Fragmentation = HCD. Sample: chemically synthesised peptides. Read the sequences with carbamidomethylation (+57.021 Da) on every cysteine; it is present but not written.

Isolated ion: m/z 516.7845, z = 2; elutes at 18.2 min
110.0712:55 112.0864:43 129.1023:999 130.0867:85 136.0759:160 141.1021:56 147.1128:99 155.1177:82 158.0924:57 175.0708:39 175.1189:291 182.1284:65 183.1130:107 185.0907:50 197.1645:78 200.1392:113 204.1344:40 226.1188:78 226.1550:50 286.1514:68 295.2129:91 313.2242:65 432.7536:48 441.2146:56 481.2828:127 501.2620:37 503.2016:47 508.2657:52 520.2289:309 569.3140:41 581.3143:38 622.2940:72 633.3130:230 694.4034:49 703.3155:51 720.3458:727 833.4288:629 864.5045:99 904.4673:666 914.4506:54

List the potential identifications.
- KALSLGCQR (very high)

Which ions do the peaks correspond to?
mz,ion
112.0864,imm R-NH3
158.0924,y1-NH3+
175.1189,y1+
182.1284,b2-H2O+
183.1130,b2-NH3+
200.1392,b2+
286.1514,y2-NH3+
295.2129,b3-H2O+
313.2242,b3+
503.2016,y4-NH3+
508.2657,parent-NH3++
520.2289,y4+
633.3130,y5+
703.3155,y6-NH3+
720.3458,y6+
833.4288,y7+
904.4673,y8+

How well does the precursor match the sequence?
-0.1 ppm, based on a calculated m/z of 516.7846.